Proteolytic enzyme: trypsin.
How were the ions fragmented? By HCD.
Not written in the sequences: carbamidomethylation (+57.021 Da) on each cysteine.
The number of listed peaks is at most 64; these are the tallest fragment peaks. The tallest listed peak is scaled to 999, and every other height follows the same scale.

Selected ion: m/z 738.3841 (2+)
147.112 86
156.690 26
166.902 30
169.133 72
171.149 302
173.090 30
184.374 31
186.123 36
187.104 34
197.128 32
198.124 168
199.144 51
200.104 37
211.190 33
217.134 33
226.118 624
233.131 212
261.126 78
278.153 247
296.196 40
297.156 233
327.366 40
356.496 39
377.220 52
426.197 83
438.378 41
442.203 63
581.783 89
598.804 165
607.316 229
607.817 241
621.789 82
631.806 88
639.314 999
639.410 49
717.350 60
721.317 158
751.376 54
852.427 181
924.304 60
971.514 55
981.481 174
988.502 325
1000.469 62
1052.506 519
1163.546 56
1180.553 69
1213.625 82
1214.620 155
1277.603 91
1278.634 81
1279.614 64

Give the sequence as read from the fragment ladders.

Converting the precursor at m/z 738.3841 (2+) to neutral mass gives 1474.754 Da.

y fragments, read from the C-terminus, starting with one water and one proton (19.018):
y1 147.112: +128.094 = K
y2 278.153: +131.041 = M
y3 377.220: +99.067 = V
y(n) 852.427: +475.207 = an unread stretch
y(n) 981.481: +129.054 = E
y(n) 1052.506: +71.025 = A
y(n) 1180.553: +128.047 = Q
y(n) 1277.603: +97.050 = P
MH+ minus the last y ion: 198.16 = an unread stretch

b-ion ladder, read starting at the N-terminus, from a single proton (1.007):
b2 199.144: +198.137 = a gap consistent with V + V
b3 296.196: +97.052 = P

Sequence with mass gaps: {198.137}PQAE{475.207}VMK.

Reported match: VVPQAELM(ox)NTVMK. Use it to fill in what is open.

Gap 198.137 -> VV (198.137)
Gap 475.207 -> LM(ox)NT (475.210)
Its calculated mass is 1474.752 Da, and the precursor gives 1474.754.

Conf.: high
Peak annotations:
ion	m/z
y11++	639.314
int PQ	226.118
y9	1052.506
a2	171.149
y2	278.153
y11-CH4SO++ M+1	607.817
int PQA	297.156
y11-CH4SO++	607.316
y7	852.427
y8	981.481
int PQ-CO	198.124
y11	1277.603
y10-H2O++	581.783
y1	147.112
int PQAE	426.197
y11-CH4SO	1213.625
y2-NH3	261.126
int VP-CO	169.133
y10	1180.553
y10-NH3	1163.546
y3	377.220
b2	199.144
b3	296.196
int QA	200.104
int VP	197.128